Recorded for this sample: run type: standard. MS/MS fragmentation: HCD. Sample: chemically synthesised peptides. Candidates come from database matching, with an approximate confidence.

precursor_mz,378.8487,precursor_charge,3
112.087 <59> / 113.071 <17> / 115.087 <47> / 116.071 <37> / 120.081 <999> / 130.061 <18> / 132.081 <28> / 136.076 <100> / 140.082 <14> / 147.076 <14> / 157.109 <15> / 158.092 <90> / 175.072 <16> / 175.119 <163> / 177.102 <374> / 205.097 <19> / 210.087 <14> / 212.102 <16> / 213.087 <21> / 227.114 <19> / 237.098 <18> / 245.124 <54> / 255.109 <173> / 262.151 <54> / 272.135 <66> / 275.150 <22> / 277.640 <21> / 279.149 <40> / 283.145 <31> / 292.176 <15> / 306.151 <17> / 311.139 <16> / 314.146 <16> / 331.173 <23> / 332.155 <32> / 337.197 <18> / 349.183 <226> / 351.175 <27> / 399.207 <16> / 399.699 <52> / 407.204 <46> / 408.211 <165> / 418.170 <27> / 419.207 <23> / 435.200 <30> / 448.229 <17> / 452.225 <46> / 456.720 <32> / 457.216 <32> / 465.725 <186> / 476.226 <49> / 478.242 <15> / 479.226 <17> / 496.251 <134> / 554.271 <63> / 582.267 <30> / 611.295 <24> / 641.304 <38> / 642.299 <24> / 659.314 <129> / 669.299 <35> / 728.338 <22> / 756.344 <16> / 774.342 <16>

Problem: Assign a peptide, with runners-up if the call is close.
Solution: GFDRYFSSR (very strong, 99%)

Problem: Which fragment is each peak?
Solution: imm(R-NH3) (112.087), imm(F) (120.081), imm(Y) (136.076), int(SS-CO) (147.076), y(1)-H2O (157.109), y(1)-NH3 (158.092), int(SS) (175.072), y(1) (175.119), a(2) (177.102), b(2) (205.097), y(2)-NH3 (245.124), y(2) (262.151), int(DR) (272.135), b(5)-H2O^2 (311.139), y(3)-H2O (331.173), y(3)-NH3 (332.155), y(3) (349.183), y(6)-H2O^2 (399.207), y(6)-NH3^2 (399.699), y(6)^2 (408.211), int(DRY) (435.200), a(4) (448.229), y(7)-H2O^2 (456.720), y(7)-NH3^2 (457.216), y(7)^2 (465.725), b(4) (476.226), y(4)-H2O (478.242), y(4)-NH3 (479.226), y(4) (496.251), int(RYFS) (554.271), int(FDRY) (582.267), y(5)-H2O (641.304), y(5) (659.314)

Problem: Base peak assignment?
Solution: m/z 120.081 is identified as imm(F), representing the immonium ion of phenylalanine.

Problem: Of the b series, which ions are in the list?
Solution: b2 and b4.

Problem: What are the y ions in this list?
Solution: y1, y2, y3, y4, y5, y6 and y7.

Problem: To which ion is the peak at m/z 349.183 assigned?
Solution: That's y(3) at m/z 349.183, in other words the last 3 residues (SSR), charge 1+.